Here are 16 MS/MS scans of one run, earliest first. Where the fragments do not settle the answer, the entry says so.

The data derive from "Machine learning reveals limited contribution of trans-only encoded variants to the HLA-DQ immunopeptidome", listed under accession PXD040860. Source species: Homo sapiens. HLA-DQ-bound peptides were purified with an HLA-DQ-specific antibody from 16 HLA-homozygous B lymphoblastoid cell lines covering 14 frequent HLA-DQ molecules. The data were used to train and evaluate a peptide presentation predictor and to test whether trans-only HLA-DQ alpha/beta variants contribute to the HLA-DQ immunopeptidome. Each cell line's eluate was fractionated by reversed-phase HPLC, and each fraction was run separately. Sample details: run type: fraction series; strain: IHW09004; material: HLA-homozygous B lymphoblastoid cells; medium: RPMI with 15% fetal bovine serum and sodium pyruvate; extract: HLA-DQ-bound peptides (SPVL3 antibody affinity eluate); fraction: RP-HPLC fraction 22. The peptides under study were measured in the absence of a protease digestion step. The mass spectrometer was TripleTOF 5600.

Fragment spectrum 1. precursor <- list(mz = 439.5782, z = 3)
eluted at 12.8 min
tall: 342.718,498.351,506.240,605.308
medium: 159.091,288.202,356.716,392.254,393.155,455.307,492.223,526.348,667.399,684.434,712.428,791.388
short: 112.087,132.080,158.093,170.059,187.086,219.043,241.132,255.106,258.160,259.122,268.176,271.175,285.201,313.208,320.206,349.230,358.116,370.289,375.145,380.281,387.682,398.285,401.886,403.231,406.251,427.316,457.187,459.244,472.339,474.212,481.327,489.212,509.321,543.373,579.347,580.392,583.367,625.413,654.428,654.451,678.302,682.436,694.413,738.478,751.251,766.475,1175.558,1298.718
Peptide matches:
1) RKLGAWVCDRL, confident
Matched intensity: 64% | Source protein: Low affinity immunoglobulin epsilon Fc receptor (FCER2, P06734) | Organism: Homo sapiens | Measured neutral mass: 1315.713 Da
Peak assignments:
112.087,immonium R-NH3
159.091,immonium W
219.043,int(CD)
268.176,b2-NH3
271.175,y2-NH3
285.201,b2
288.202,y2
356.716,b6^2
370.289,a3
375.145,int(CDR)
380.281,b3-H2O
387.682,y6-NH3^2
398.285,b3
403.231,y3
406.251,b7^2
427.316,a4
455.307,b4
474.212,int(VCDR)
489.212,y4-NH3
498.351,a5
506.240,y4
509.321,b5-NH3
526.348,b5
605.308,y5
684.434,a6
694.413,b6-H2O
712.428,b6
791.388,y6

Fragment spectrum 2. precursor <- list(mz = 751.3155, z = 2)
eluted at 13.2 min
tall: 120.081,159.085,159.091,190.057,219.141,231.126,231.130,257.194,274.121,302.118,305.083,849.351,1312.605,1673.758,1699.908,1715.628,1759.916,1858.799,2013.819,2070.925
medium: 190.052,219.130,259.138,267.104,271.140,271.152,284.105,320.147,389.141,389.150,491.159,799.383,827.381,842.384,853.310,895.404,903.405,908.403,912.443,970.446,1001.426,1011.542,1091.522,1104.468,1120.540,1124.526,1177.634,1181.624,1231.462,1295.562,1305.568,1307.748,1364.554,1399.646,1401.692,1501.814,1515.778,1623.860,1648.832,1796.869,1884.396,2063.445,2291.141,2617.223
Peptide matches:
1) (ac)-M(ox)DWVMKHNGPND, possible
Measured neutral mass: 1500.616 Da
Peak assignments:
159.091,immonium W
190.052,b1
305.083,b2
491.159,b3
849.351,b6
1295.562,y11-NH3

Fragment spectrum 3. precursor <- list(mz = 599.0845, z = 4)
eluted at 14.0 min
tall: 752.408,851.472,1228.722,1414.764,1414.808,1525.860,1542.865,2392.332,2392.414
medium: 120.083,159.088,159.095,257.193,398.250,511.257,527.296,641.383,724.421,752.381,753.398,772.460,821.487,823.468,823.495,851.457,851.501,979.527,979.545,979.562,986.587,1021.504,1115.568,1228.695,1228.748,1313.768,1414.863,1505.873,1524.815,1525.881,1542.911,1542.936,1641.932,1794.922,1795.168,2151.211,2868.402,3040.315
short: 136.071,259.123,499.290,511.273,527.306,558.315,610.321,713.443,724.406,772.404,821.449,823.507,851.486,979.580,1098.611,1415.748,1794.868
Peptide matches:
1) LQREPQVQWLEQQVAKRRT, probable
Matched intensity: 34% | Source protein: Furin (FURIN, P09958) | Organism: Homo sapiens | Measured neutral mass: 2392.309 Da
Peak assignments:
398.250,b3
527.296,b4
558.315,y9^2
713.443,y6-NH3
752.408,b6
821.449,y13^2
851.472,b7
979.527,b8
986.587,y8
1098.611,y9-NH3
1228.722,y10
1414.808,y11
1524.815,y12-H2O
1542.865,y12
1641.932,y13

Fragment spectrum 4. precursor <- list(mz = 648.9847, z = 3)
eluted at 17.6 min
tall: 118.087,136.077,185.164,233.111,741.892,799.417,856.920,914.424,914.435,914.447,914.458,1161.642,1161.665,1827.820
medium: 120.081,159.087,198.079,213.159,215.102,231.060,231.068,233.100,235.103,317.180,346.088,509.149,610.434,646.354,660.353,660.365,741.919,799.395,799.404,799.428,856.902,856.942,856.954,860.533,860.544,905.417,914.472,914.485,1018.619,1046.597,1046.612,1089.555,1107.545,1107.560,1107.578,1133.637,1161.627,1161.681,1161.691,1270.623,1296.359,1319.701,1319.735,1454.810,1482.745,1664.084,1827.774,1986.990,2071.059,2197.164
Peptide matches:
1) IVLRKSYWDSAYDDDV, confident
Matched intensity: 48% | Source protein: Sorting nexin-17 (SNX17, Q15036) | Organism: Homo sapiens | Measured neutral mass: 1943.932 Da
Peak assignments:
118.087,y1
136.077,immonium Y
185.164,a2
213.159,b2
215.102,y2-H2O
231.060,int(DD)
233.111,y2
346.088,int(DDD)
509.149,int(YDDD)
610.434,b5
660.353,b11^2
741.892,b12^2
799.404,b13^2
856.920,b14^2
860.533,b7
905.417,b15-H2O^2
914.435,b15^2
1018.619,a8
1046.612,b8
1133.637,a9
1161.642,b9
1319.701,b11
1482.745,b12
1827.820,b15

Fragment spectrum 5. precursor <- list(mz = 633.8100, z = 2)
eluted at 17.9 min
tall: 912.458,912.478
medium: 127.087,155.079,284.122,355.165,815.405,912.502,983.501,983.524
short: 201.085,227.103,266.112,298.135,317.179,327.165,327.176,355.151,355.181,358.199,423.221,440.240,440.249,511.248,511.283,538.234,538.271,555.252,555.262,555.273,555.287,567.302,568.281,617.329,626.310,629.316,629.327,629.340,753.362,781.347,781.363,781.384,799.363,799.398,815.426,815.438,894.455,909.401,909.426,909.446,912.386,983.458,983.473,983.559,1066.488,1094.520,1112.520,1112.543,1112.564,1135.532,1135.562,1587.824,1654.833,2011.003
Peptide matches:
1) GPEAPWRDPEL, confident
Matched intensity: 50% | Source protein: Multiple inositol polyphosphate phosphatase 1 (MINPP1, Q9UNW1) | Organism: Homo sapiens | Measured neutral mass: 1265.605 Da
Peak assignments:
127.087,a2
155.079,b2
227.103,int(PE)
266.112,b3-H2O
284.122,b3
327.165,a4
355.165,b4
355.181,int(APW)
358.199,y3
440.240,int(PWR)
511.283,int(APWR)
555.273,int(PWRD)
629.327,y5
781.363,int(PWRDPE)
815.405,y6
894.455,y7-H2O
909.426,b8
912.458,y7
983.501,y8
1094.520,y9-H2O
1112.543,y9
1135.532,b10

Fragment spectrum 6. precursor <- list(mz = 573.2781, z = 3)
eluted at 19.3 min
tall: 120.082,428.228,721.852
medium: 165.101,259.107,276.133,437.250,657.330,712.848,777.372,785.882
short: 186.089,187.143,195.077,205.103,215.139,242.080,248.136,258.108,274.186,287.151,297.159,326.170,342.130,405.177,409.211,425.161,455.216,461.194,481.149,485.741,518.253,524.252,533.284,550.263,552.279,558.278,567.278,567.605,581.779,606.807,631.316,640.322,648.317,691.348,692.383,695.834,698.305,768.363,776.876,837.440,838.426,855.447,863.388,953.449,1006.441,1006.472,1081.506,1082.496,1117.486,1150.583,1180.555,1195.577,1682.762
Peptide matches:
1) SM(ox)ASLLEDLSHIEGLS, probable
Matched intensity: 43% | Source protein: SERTA domain-containing protein 1 (SERTAD1, Q9UHV2) | Organism: Homo sapiens | Measured neutral mass: 1716.812 Da
Peak assignments:
428.228,y8^2
485.741,y9^2
550.263,y10^2
567.278,prec-H2O^3
567.605,prec-NH3^3
606.807,y11^2
648.317,b12-H2O^2
657.330,b12^2
712.848,b13-H2O^2
721.852,b13^2
837.440,y8-H2O
855.447,y8
863.388,b8
1081.506,y10-H2O

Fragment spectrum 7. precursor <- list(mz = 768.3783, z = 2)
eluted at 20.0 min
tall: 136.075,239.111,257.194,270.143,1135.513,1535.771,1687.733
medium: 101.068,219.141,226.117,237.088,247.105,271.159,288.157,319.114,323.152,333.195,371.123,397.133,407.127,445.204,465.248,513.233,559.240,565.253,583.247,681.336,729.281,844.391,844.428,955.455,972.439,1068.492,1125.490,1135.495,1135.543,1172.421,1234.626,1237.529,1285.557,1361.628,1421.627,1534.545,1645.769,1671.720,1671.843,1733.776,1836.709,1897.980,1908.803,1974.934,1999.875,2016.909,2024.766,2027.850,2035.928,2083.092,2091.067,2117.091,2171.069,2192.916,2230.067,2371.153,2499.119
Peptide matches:
1) TSVLYQYTDGKFN, probable
Matched intensity: 21% | Source protein: Ras-related protein Rab-27A (RAB27A, P51159) | Organism: Homo sapiens | Measured neutral mass: 1534.742 Da
Peak assignments:
136.075,immonium Y
270.143,b3-H2O
288.157,b3
333.195,int(GKF)
465.248,y4
844.391,y7
972.439,y8
1135.513,y9

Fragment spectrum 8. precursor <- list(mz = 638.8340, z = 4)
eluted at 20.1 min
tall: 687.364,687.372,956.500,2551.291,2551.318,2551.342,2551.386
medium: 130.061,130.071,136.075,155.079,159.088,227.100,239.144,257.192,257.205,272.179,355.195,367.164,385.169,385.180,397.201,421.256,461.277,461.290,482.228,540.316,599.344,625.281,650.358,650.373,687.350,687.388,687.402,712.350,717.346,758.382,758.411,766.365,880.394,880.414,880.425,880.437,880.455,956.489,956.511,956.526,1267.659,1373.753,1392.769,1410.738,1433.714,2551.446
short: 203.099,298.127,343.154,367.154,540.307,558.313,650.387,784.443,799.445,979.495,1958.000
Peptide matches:
1) PGTEPLGTTKWLWEPTAPEKGKE, probable
Matched intensity: 15% | Source protein: Testis-expressed protein 264 (TEX264, Q9Y6I9) | Organism: Homo sapiens | Measured neutral mass: 2551.307 Da
Peak assignments:
155.079,b2
367.164,b4-H2O
385.169,b4
461.277,y4
482.228,b5
687.364,y6
758.411,y7
956.500,y9
979.495,y17^2
1958.000,y17

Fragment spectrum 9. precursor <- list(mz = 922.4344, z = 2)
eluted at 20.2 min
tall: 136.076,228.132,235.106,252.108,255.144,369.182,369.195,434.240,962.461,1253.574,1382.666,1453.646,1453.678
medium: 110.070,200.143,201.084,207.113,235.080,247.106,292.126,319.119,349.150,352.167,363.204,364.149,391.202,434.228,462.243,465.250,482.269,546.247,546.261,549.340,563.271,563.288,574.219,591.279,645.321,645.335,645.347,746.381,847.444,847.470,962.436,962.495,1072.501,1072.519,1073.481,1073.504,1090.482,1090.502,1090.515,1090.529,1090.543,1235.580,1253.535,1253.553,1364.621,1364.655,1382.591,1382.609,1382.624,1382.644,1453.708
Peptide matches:
1) GGIYAEYQDTTYINHV, confident
Matched intensity: 61% | Source protein: Cathepsin Z (CTSZ, Q9UBR2) | Organism: Homo sapiens | Measured neutral mass: 1842.854 Da
Peak assignments:
110.070,immonium H
136.076,immonium Y
200.143,a3
207.113,int(YA-CO)
228.132,b3
235.106,int(YA)
252.108,int(NH)
255.144,y2
352.167,y3-NH3
363.204,a4
364.149,int(YAE)
369.182,y3
391.202,b4
434.240,a5
462.243,b5
465.250,y4-NH3
482.269,y4
591.279,b6
645.335,y5
746.381,y6
847.444,y7
962.461,y8
1072.501,y9-H2O
1073.481,y9-NH3
1073.504,y9-H2O+i
1090.515,y9
1235.580,y10-H2O
1253.574,y10
1364.621,y11-H2O
1382.624,y11
1453.646,y12

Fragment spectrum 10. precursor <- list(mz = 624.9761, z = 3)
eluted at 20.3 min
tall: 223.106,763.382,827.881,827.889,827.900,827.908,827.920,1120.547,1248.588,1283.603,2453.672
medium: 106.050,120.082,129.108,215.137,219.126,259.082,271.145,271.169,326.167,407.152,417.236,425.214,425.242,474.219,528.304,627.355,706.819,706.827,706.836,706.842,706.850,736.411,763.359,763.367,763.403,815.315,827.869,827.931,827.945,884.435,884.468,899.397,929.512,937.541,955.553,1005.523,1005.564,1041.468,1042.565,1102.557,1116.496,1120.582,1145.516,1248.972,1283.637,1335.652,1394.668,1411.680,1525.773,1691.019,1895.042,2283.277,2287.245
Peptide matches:
1) WRGKVSYQDYEIEIS, confident
Matched intensity: 24% | Source protein: Interferon-induced GTP-binding protein Mx1 (MX1, P20591) | Organism: Homo sapiens | Measured neutral mass: 1871.906 Da
Peak assignments:
106.050,y1
326.167,b2-NH3
528.304,b4
706.836,b11^2
763.382,b12^2
827.900,b13^2
884.435,b14^2
1005.523,b8
1102.557,b9-H2O
1120.547,b9
1283.603,b10
1394.668,b11-H2O
1525.773,b12

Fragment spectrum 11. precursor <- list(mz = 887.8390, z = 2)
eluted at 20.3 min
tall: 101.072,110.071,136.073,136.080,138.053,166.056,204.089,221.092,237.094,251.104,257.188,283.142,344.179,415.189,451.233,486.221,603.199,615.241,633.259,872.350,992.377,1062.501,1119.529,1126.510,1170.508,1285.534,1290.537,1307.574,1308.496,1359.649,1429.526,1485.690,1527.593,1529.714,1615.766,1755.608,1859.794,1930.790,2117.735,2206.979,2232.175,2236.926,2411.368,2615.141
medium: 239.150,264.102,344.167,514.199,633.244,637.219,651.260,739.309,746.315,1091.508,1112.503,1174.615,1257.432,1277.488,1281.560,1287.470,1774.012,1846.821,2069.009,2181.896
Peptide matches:
1) DMKEEMMNDAIDDAM(ox), probable
Matched intensity: 12% | Source protein: Charged multivesicular body protein 2a (CHMP2A, O43633) | Organism: Homo sapiens | Measured neutral mass: 1773.663 Da
Peak assignments:
166.056,y1
237.094,y2
615.241,b5-H2O
633.259,b5
651.260,y6
1290.537,b11-H2O

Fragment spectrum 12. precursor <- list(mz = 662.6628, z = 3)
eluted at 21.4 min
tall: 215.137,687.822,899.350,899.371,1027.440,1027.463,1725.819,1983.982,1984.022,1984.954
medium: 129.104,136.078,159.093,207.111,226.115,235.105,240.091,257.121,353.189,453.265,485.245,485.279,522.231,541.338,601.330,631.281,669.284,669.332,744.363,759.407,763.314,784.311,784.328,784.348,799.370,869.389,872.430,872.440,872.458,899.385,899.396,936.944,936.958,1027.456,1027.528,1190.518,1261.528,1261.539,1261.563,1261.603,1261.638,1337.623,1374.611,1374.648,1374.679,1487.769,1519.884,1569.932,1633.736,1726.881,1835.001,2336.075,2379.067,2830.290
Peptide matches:
1) LEQQILAYKDDFMSER, confident
Matched intensity: 28% | Source protein: TNFAIP3-interacting protein 2 (TNIP2, Q8NFZ5) | Organism: Homo sapiens | Measured neutral mass: 1984.967 Da
Peak assignments:
136.078,immonium Y
215.137,a2
353.189,b3-H2O
522.231,y4
631.281,y10^2
687.822,y11^2
744.363,y12^2
784.328,y6
872.430,y14^2
899.350,y7
936.944,y15^2
1027.456,y8
1190.518,y9
1261.563,y10
1374.648,y11
1725.819,y14-H2O

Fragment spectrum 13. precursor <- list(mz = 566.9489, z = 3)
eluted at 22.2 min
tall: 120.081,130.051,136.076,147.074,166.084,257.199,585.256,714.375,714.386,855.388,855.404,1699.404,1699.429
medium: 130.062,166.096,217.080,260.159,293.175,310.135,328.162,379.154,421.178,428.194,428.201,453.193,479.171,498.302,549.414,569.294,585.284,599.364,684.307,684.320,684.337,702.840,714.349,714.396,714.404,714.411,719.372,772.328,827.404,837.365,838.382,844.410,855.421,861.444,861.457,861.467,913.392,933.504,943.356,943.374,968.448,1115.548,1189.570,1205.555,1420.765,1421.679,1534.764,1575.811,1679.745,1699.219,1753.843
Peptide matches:
1) AAKNLTDFAEQYSIQ, probable
Matched intensity: 32% | Source protein: Apolipoprotein B-100 (APOB, P04114) | Organism: Homo sapiens | Measured neutral mass: 1697.825 Da
Peak assignments:
120.081,immonium F
130.051,y1-NH3
136.076,immonium Y
147.074,y1
260.159,y2
498.302,b5
714.375,b7
838.382,y7
844.410,b8-NH3
861.444,b8
968.448,y8-NH3
1189.570,b11
1421.679,b13-H2O
1534.764,b14-H2O

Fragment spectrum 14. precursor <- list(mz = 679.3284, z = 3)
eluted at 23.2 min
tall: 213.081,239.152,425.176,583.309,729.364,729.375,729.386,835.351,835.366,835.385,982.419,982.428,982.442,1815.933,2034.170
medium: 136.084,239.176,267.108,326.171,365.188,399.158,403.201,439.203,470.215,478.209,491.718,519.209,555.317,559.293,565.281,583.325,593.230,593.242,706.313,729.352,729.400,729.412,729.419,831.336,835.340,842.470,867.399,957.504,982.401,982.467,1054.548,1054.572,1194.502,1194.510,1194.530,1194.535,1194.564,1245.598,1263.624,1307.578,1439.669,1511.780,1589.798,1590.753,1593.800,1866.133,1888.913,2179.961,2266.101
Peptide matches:
1) DPNHEIEFPDIPEKDLQ, probable
Matched intensity: 20% | Source protein: Dual specificity protein kinase TTK (TTK, P33981) | Organism: Homo sapiens | Measured neutral mass: 2034.963 Da
Peak assignments:
365.188,y6^2
491.718,b8^2
593.230,b5
706.313,b6
729.375,y6
835.351,b7
842.470,y7
957.504,y8
982.428,b8
1054.548,y9
1194.510,b10
1307.578,b11

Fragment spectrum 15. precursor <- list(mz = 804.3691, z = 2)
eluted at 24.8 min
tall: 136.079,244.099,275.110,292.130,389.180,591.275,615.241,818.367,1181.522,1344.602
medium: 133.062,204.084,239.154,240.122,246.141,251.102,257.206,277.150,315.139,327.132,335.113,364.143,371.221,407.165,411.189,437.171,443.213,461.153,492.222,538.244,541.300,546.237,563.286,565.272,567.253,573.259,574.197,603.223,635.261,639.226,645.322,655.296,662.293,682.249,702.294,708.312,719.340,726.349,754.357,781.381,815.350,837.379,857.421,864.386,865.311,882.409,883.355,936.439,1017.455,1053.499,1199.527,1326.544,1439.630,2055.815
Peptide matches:
1) GGIYAEYQDTTYIN, probable
Matched intensity: 19% | Source protein: Cathepsin Z (CTSZ, Q9UBR2) | Organism: Homo sapiens | Measured neutral mass: 1606.724 Da
Peak assignments:
133.062,y1
246.141,y2
563.286,a6
573.259,b6-H2O
591.275,b6
708.312,y6-H2O
837.379,y7-NH3
864.386,b8-H2O
882.409,b8
1017.455,y8
1181.522,b11-H2O
1199.527,b11

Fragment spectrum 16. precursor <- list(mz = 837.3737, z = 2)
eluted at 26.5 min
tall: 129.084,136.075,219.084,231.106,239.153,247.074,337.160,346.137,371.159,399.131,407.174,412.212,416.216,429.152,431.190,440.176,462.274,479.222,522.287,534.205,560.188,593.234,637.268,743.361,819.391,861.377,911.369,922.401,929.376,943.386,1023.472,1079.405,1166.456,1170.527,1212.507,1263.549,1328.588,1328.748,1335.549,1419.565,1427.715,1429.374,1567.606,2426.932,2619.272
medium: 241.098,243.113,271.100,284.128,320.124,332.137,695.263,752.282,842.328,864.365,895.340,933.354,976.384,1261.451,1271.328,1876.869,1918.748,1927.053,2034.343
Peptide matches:
1) DMVGTFTDTEDPAKF, probable
Matched intensity: 24% | Source protein: Retinol-binding protein 4 (RBP4, P02753) | Organism: Homo sapiens | Measured neutral mass: 1672.733 Da
Peak assignments:
219.084,a2
247.074,b2
346.137,b3
462.274,y4
922.401,y8
1023.472,y9
1170.527,y10
1328.588,y12